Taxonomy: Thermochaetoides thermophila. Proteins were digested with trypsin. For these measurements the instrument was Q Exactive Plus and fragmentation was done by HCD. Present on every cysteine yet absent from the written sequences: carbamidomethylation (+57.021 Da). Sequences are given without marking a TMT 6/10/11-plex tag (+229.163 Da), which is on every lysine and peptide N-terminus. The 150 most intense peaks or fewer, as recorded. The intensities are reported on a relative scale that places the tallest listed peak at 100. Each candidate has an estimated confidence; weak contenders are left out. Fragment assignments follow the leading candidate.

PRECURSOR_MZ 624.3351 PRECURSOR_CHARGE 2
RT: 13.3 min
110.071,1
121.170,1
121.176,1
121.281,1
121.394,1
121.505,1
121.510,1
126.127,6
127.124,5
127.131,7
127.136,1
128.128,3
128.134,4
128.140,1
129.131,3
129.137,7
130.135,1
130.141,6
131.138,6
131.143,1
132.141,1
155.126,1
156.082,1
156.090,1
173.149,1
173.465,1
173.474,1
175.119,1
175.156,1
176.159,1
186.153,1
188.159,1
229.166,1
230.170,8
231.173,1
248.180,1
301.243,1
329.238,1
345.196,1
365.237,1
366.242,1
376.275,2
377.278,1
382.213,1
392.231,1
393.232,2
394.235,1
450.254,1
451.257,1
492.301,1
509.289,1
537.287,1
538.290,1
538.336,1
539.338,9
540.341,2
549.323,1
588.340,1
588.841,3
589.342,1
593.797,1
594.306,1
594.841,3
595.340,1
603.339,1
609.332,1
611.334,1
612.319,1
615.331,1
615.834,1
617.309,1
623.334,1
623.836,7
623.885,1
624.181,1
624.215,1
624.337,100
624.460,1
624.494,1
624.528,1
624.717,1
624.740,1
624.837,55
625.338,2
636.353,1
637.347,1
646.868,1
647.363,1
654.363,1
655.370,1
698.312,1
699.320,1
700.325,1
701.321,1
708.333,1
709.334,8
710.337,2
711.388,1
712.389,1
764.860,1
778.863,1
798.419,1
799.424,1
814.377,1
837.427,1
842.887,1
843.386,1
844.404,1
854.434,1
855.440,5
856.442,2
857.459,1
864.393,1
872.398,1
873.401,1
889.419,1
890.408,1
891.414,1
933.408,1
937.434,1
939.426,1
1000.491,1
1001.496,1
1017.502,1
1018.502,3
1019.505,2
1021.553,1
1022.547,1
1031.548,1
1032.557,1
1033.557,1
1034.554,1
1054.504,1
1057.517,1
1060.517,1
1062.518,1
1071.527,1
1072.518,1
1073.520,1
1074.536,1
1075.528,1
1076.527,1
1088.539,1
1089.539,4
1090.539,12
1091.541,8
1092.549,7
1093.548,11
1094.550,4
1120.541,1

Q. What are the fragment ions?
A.
126.127  reporter
127.124  reporter
127.131  reporter
127.136  reporter
128.128  reporter
128.134  reporter
128.140  reporter
129.131  reporter
129.137  reporter
130.135  reporter
130.141  reporter
131.138  reporter
131.143  reporter
132.141  reporter M+1
230.170  cleaved tag
231.173  cleaved tag M+1
365.237  a1
366.242  a1 M+1
376.275  y1
377.278  y1 M+1
393.232  b1
394.235  b1 M+1
450.254  b2
451.257  b2 M+1
509.289  a3
537.287  b3
538.290  b3 M+1
539.338  y2
540.341  y2 M+1
594.306  b4
615.331  p-H2O²⁺
615.834  p-H2O²⁺ M+1
624.337  p²⁺
636.353  y3-H2O
654.363  y3
655.370  y3 M+1
709.334  b5
710.337  b5 M+1
711.388  y4
712.389  y4 M+1
798.419  y5
799.424  y5 M+1
837.427  y6-H2O
844.404  a6
855.440  y6
856.442  y6 M+1
872.398  b6
873.401  b6 M+1

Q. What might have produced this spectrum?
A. YGSGDYK (99%)

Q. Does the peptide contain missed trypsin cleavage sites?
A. Missed cleavages: none.

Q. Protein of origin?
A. L-arabinitol 4-dehydrogenase (CTHT_0073860, G0SHY8, Chaetomium thermophilum), residues 301 to 307.

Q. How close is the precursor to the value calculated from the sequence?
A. With a calculated m/z of 624.3373, the error comes to -3.4 ppm.